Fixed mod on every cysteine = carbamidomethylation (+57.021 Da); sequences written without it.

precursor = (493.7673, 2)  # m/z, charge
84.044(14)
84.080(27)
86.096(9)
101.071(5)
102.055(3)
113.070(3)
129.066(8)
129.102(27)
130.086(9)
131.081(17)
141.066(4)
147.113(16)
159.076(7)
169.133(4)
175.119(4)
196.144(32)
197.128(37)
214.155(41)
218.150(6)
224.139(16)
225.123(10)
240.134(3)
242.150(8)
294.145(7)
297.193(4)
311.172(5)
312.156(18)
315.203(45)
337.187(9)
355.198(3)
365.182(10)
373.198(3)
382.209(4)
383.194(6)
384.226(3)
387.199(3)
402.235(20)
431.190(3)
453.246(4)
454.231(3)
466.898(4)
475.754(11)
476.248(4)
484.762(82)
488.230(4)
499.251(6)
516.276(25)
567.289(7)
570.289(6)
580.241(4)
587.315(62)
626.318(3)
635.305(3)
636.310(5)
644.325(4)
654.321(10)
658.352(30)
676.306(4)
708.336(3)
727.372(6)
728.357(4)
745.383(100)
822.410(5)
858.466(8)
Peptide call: QLSAANSPAK
Match confidence: almost certain, 99%
Mods: none
Monoisotopic mass: 985.5193 Da
Intensity explained: 79%
Bond coverage: 9 of 9
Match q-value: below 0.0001
Protein match: Inactive ATP-dependent zinc metalloprotease FTSHI 3 (KIW84_011624, A0A9D5BFE7)
Location: 333-342
Protein's organism: Pisum sativum
Precursor neutral mass: 985.520 Da
Residues whose order the peaks leave open: none
Ion assignments:
m/z 84.044: Imm-Q-17
m/z 84.080: Imm-K-17
m/z 86.096: Imm-L/I
m/z 101.071: a1
m/z 129.102: y1-18
m/z 130.086: y1-17
m/z 131.081: int. SA-28
m/z 141.066: int. SA-18
m/z 147.113: y1
m/z 159.076: int. SA
m/z 214.155: a2
m/z 218.150: y2
m/z 224.139: b2-18
m/z 225.123: b2-17
m/z 242.150: b2
m/z 297.193: y3-18
m/z 311.172: b3-18
m/z 312.156: b3-17
m/z 315.203: y3
m/z 373.198: y8(2+)
m/z 382.209: b4-18
m/z 383.194: b4-17
m/z 384.226: y4-18
m/z 402.235: y4
m/z 453.246: b5-18
m/z 454.231: b5-17
m/z 484.762: precursor-18(2+)
m/z 499.251: y5-17
m/z 516.276: y5
m/z 567.289: b6-18
m/z 570.289: y6-17
m/z 587.315: y6
m/z 654.321: b7-18
m/z 658.352: y7
m/z 727.372: y8-18
m/z 728.357: y8-17
m/z 745.383: y8
m/z 822.410: b9-18
m/z 858.466: y9

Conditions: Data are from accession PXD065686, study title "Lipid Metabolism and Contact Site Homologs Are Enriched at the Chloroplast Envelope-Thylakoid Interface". Derived from Lathyrus oleraceus. Digestion of the proteins employed trypsin. Source instrument: Orbitrap Eclipse.